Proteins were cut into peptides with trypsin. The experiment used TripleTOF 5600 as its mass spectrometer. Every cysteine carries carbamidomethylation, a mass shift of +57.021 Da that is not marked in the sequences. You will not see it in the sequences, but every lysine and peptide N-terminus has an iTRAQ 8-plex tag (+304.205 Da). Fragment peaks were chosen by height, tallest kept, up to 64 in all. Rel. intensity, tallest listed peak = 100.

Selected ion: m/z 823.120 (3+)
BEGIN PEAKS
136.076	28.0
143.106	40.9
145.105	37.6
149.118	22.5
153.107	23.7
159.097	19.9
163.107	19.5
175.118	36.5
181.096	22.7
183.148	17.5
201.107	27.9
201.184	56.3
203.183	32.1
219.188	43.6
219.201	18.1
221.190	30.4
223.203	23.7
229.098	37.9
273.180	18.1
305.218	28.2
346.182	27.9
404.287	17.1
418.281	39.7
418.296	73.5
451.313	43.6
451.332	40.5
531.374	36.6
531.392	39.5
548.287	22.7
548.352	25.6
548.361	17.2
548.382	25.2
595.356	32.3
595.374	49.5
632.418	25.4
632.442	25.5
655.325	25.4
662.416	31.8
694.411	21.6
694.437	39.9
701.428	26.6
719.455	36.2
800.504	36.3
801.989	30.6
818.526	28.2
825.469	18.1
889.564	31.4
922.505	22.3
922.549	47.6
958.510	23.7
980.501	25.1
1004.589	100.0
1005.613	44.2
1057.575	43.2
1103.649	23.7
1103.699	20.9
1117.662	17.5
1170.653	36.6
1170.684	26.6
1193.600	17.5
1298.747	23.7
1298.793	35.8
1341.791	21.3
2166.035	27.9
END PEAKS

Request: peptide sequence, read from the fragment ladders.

The precursor ion at m/z 823.120 carries charge 3+, so its neutral mass is 2466.338 Da.

The y ladder begins at 19.018 (water plus a proton) and is read from the C-terminus:
y1 451.313: +432.295 = K(+304.21)
y3 595.374: +144.061 = a mass that would fit G + S
y4 694.437: +99.063 = V
y5 825.469: +131.032 = M
From: last y ion; to: whole peptide (MH+); difference: 1641.88 = an unread stretch

From the N-terminus, the b series, with one proton (1.007) as its origin:
b1 418.296: +417.289 = L/I with the terminal +304.21
b2 531.374: +113.078 = L/I
b3 632.418: +101.044 = T
b4 719.455: +87.037 = S
b5 818.526: +99.071 = V
b6 889.564: +71.038 = A
b7 1004.589: +115.025 = D
b8 1103.649: +99.060 = V

The complement of y 825.469 lies 539.23 from b 1103.649: an unread stretch

That gives LLTSVADV{539.23}MV{144.061}K; these steps do not settle the rest. Read L as L or I.

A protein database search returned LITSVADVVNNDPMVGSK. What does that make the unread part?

539.23: VNNDP, 539.234 by calculation
144.061: GS, 144.053 by calculation
Calculated mass 2466.361 Da; observed 2466.338 Da.

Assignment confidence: 0.99
Identified fragments: b1+ 418.296 | y1+ 451.313 | b2+ 531.374 | y3+ 595.374 | b3+ 632.418 | y4+ 694.437 | b4+ 719.455 | b5-H2O+ 800.504 | b5+ 818.526 | y5+ 825.469 | b6+ 889.564 | y6+ 922.549 | b7+ 1004.589 | b8+ 1103.649 | b10-H2O+ 1298.747